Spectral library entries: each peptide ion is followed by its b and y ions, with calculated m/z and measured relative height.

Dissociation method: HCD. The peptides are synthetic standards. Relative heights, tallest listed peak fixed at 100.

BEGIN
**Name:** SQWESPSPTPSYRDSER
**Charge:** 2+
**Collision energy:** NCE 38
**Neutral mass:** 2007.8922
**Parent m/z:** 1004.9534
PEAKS
175.12 = 60 <y1+>
216.10 = 100 <b2+>
304.16 = 7 <y2+>
391.19 = 92 <y3+>
402.18 = 32 <b3+>
505.24 = 10 <y8++>
506.22 = 16 <y4+>
531.22 = 16 <b4+>
604.29 = 12 <y10++>
618.25 = 7 <b5+>
647.80 = 3 <y11++>
662.32 = 1 <y5+>
696.33 = 37 <y12++>
739.85 = 67 <y13++>
802.34 = 2 <b7+>
804.37 = 6 <y14++>
853.38 = 6 <b15++>
897.41 = 15 <y15++>
961.44 = 2 <y16++>
1009.47 = 8 <y8+>
1207.57 = 6 <y10+>
1391.66 = 7 <y12+>
1618.71 = 14 <b14+>
END

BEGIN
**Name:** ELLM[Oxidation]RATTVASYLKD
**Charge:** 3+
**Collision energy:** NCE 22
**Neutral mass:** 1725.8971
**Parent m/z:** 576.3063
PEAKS
134.04 = 13 <y1+>
243.13 = 14 <b2+>
262.14 = 12 <y2+>
313.16 = 4 <y5++>
330.18 = 1 <b5++>
348.68 = 13 <y6++>
365.70 = 2 <b6++>
375.22 = 11 <y3+>
398.22 = 22 <y7++>
416.22 = 6 <b7++>
448.74 = 59 <y8++>
466.75 = 9 <b8++>
499.26 = 4 <y9++>
516.28 = 6 <b9++>
538.29 = 18 <y4+>
551.80 = 9 <b10++>
595.32 = 5 <b11++>
612.83 = 13 <y11++>
625.32 = 61 <y5+>
659.35 = 5 <b5+>
676.85 = 2 <b12++>
686.35 = 27 <y12++>
696.36 = 100 <y6+>
742.89 = 58 <y13++>
795.42 = 28 <y7+>
799.43 = 2 <y14++>
831.44 = 5 <b7+>
896.47 = 37 <y8+>
932.49 = 9 <b8+>
997.52 = 4 <y9+>
1031.56 = 3 <b9+>
END

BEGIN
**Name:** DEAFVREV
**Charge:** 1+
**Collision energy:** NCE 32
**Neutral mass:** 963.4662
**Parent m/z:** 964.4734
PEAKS
245.08 = 15 <b2+>
316.11 = 59 <b3+>
403.23 = 9 <y3+>
463.18 = 31 <b4+>
502.30 = 4 <y4+>
562.25 = 9 <b5+>
718.35 = 21 <b6+>
720.40 = 49 <y6+>
847.39 = 16 <b7+>
849.45 = 100 <y7+>
END

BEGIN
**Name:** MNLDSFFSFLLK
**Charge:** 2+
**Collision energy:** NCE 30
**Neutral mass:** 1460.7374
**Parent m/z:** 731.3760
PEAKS
147.11 = 25 <y1+>
246.09 = 100 <b2+>
260.20 = 15 <y2+>
359.17 = 10 <b3+>
373.28 = 13 <y3+>
474.20 = 3 <b4+>
520.35 = 12 <y4+>
607.38 = 25 <y5+>
754.45 = 32 <y6+>
901.52 = 22 <y7+>
988.55 = 44 <y8+>
1103.58 = 72 <y9+>
1216.66 = 38 <y10+>
1330.70 = 5 <y11+>
END

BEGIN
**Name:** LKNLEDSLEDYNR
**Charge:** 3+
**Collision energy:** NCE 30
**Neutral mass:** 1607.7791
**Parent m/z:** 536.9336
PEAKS
175.12 = 8 <y1+>
226.62 = 2 <y3++>
242.19 = 5 <b2+>
284.13 = 1 <y4++>
289.16 = 12 <y2+>
299.68 = 1 <b5++>
348.65 = 1 <y5++>
356.23 = 3 <b3+>
400.71 = 5 <b7++>
405.19 = 3 <y6++>
452.23 = 36 <y3+>
457.25 = 1 <b8++>
469.31 = 3 <b4+>
567.25 = 72 <y4+>
598.36 = 6 <b5+>
696.29 = 100 <y5+>
713.38 = 7 <b6+>
748.35 = 3 <y12++>
800.41 = 26 <b7+>
809.38 = 9 <y6+>
896.41 = 4 <y7+>
913.50 = 7 <b8+>
1011.44 = 4 <y8+>
1140.48 = 1 <y9+>
1157.57 = 1 <b10+>
END

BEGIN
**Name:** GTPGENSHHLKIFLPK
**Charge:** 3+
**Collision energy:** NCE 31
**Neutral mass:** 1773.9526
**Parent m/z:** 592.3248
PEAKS
147.11 = 15 <y1+>
159.08 = 25 <b2+>
244.17 = 69 <y2+>
357.25 = 7 <y3+>
429.79 = 3 <y7++>
498.32 = 17 <y8++>
504.32 = 4 <y4+>
731.91 = 15 <y12++>
745.50 = 10 <y6+>
760.42 = 61 <y13++>
808.95 = 100 <y14++>
858.58 = 7 <y7+>
END

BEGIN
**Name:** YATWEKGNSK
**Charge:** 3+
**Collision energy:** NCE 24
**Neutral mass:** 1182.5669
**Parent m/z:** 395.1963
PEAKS
147.11 = 6 <y1+>
234.14 = 1 <y2+>
235.11 = 13 <b2+>
267.16 = 1 <y5++>
331.68 = 2 <y6++>
336.16 = 1 <b3+>
405.21 = 14 <y4+>
424.72 = 28 <y7++>
475.24 = 83 <y8++>
510.76 = 100 <y9++>
533.30 = 12 <y5+>
662.35 = 23 <y6+>
848.43 = 13 <y7+>
END

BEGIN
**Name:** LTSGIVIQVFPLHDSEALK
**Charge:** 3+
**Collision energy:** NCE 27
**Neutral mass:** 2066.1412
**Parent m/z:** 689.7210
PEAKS
147.11 = 16 <y1+>
215.14 = 58 <b2+>
505.27 = 30 <y9++>
578.80 = 21 <y10++>
662.34 = 35 <y6+>
692.37 = 29 <y12++>
748.91 = 64 <y13++>
798.44 = 69 <y14++>
854.99 = 17 <y15++>
883.50 = 29 <y16++>
927.01 = 100 <y17++>
977.54 = 36 <y18++>
1009.53 = 73 <y9+>
1156.60 = 39 <y10+>
1255.67 = 15 <y11+>
1383.73 = 15 <y12+>
END

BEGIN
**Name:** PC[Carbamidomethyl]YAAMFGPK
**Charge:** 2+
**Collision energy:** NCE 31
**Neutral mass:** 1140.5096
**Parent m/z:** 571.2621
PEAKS
147.11 = 21 <y1+>
244.17 = 20 <y2+>
258.09 = 81 <b2+>
301.19 = 23 <y3+>
421.15 = 15 <b3+>
448.26 = 15 <y4+>
492.19 = 6 <b4+>
522.74 = 11 <y9++>
563.23 = 5 <b5+>
579.30 = 16 <y5+>
650.33 = 25 <y6+>
694.27 = 4 <b6+>
721.37 = 55 <y7+>
884.43 = 100 <y8+>
1044.46 = 75 <y9+>
END

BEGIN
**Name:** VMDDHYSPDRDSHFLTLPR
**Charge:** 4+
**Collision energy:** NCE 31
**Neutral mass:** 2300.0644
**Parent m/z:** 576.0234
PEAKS
175.12 = 9 <y1+>
231.12 = 9 <b2+>
272.17 = 14 <y2+>
346.14 = 2 <b3+>
373.73 = 2 <y6++>
385.26 = 13 <y3+>
414.56 = 5 <y10+++>
442.26 = 8 <y7++>
461.17 = 2 <b4+>
485.26 = 1 <y12+++>
485.78 = 15 <y8++>
486.30 = 100 <y4+>
514.27 = 2 <y13+++>
519.21 = 6 <b13+++>
568.24 = 2 <b14+++>
568.62 = 3 <y14+++>
598.23 = 6 <b5+>
599.39 = 73 <y5+>
614.31 = 38 <y15+++>
621.34 = 28 <y10++>
652.65 = 21 <y16+++>
666.27 = 5 <b11++>
690.99 = 78 <y17+++>
709.79 = 8 <b12++>
727.38 = 28 <y12++>
734.67 = 74 <y18+++>
746.46 = 27 <y6+>
761.29 = 5 <b6+>
770.90 = 56 <y13++>
778.32 = 42 <b13++>
851.85 = 7 <b14++>
852.43 = 50 <y14++>
970.55 = 2 <y8+>
END